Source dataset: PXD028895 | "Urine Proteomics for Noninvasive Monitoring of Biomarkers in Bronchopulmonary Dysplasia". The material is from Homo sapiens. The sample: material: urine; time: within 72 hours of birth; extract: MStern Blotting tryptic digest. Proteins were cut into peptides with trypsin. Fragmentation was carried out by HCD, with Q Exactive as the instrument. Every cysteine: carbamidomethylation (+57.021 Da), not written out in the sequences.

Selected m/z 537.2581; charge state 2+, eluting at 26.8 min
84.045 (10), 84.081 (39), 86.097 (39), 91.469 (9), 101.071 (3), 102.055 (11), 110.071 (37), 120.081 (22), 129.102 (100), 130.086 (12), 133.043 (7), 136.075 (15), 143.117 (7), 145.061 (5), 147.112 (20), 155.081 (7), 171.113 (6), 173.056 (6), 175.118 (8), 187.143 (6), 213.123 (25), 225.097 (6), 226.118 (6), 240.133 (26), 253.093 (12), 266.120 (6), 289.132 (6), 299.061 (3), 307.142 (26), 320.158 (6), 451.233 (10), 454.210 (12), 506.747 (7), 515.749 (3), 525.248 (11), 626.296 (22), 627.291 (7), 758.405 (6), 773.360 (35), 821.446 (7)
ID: [Carbamyl]-EKFTAFCK
Estimated confidence: fairly confident, 85%
Mods: carbamylation on the N-terminus
Calculated monoisotopic mass: 1072.5012 Da
Error: +0.4 ppm
Source protein: Prostaglandin-H2 D-isomerase (PTGDS, P41222)
Position in protein: 161-168
Protein's organism: Homo sapiens
Neutral mass: 1072.502 Da
Order not fixed by the main ion series: none
Peak assignments: {"imm E-H2O": 84.045, "imm K-NH3": 84.081, "imm E": 102.055, "imm F": 120.081, "y1-H2O": 129.102, "y1-NH3": 130.086, "imm C(cam)": 133.043, "a1": 145.061, "y1": 147.112, "b1": 173.056, "y2-H2O": 289.132, "y2": 307.142, "internal FTA": 320.158, "y7 2+": 451.233, "y3": 454.210, "y4": 525.248, "y5": 626.296, "y6": 773.360}